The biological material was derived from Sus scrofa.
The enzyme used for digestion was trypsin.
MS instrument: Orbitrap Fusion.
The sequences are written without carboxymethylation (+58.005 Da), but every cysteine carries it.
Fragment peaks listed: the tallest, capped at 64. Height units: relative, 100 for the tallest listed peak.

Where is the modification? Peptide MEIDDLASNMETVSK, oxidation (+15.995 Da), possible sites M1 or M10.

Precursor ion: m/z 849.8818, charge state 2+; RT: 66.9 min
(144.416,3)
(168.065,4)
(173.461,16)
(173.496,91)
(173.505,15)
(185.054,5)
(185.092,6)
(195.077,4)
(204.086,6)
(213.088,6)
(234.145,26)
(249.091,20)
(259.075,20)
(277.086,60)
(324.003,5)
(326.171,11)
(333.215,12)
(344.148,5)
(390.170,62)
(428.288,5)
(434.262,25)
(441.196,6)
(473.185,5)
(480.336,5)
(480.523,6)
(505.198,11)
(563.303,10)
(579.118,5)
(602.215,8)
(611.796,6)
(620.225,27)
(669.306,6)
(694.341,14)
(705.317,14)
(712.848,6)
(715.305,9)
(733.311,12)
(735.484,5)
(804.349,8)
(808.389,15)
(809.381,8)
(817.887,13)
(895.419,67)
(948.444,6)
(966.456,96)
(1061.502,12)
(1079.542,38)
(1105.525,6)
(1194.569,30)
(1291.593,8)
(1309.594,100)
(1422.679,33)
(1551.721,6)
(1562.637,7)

The site is M1, that is, M[+15.9949]EIDDLASNMETVSK. Evidence: y8 at 895.419, y9 at 966.456 and y12 at 1309.594. Fits M1. Does not fit M10.

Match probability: 99%
Explained peaks:
y12 1309.594
y9 966.456
y8 895.419
b3 390.170
b2 277.086
y10 1079.542
y13 1422.679
y11 1194.569
b5 620.225
y2 234.145
y4 434.262
b2-H2O 259.075
a2 249.091
y7 808.389
y6 694.341
a6 705.317
prec-CH4SO 2+ 817.887
y3 333.215
b6 733.311
b3-CH4SO 326.171
b4 505.198
y5 563.303
b6-H2O 715.305
b5-H2O 602.215
b7 804.349
y12-H2O 1291.593
y9-H2O 948.444
y14 1551.721
b2-CH4SO 213.088
b6-CH4SO 669.306
b4-CH4SO 441.196
IDD internal 344.148
EIDD internal 473.185